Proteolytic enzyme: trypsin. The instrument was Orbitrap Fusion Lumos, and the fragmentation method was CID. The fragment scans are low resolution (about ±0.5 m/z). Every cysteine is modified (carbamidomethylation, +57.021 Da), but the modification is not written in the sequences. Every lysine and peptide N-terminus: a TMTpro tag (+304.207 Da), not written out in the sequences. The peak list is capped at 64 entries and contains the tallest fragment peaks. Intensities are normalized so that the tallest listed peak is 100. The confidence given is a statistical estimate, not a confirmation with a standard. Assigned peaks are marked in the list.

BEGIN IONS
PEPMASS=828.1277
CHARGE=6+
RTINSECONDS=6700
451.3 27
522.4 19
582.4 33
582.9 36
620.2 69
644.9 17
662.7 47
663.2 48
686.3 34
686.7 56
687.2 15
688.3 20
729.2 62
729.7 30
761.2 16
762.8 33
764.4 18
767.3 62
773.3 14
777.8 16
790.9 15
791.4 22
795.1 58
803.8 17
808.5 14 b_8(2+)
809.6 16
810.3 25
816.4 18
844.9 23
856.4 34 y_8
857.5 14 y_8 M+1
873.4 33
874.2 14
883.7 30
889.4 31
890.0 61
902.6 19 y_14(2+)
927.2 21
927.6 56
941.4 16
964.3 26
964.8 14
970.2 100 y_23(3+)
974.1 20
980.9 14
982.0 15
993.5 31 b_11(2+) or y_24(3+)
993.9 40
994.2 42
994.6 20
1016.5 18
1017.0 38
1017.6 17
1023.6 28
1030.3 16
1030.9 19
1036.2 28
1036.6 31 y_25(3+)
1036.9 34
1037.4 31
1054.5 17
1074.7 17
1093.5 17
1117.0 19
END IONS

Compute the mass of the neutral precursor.
4962.723 Da, which is the difference m/z − 1.00728 multiplied by 6.

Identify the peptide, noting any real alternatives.
KLHEEEIQELQAQIQEQHVQIDVDVSKPDLTAALR
How sure: high

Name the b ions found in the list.
b8.

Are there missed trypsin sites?
1, on the C-terminal side of K1.

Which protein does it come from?
Vimentin (VIM, P08670), residues 236 to 270.